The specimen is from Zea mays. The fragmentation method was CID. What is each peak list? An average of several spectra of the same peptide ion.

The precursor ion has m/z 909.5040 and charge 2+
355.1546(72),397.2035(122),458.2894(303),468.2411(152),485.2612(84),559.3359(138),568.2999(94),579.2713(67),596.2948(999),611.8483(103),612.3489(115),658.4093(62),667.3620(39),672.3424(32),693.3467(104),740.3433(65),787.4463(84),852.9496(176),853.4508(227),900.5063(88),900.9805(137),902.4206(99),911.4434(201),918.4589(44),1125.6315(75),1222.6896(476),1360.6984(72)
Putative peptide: LPGEAQPPQLEVTPITK
Probability: 99%
Theoretical neutral mass: 1816.9935 Da
Share of listed intensity explained: 87%
Bond coverage: 10 of 16
What each peak is:
| m/z | ion |
|---|---|
| 355.1546 | int PGEA |
| 397.2035 | b4 |
| 458.2894 | y4 |
| 468.2411 | b5 |
| 559.3359 | y5 |
| 568.2999 | a6 |
| 579.2713 | b6-NH3 |
| 596.2948 | b6 |
| 611.8483 | y11++ |
| 612.3489 | y11++ M+1 |
| 658.4093 | y6 |
| 667.3620 | y12-NH3++ |
| 693.3467 | b7 |
| 787.4463 | y7 |
| 852.9496 | y16++ |
| 853.4508 | y16++ M+1 |
| 900.9805 | parent-NH3++ |
| 918.4589 | b9 |
| 1125.6315 | y10 |
| 1222.6896 | y11 |
| 1360.6984 | b13 |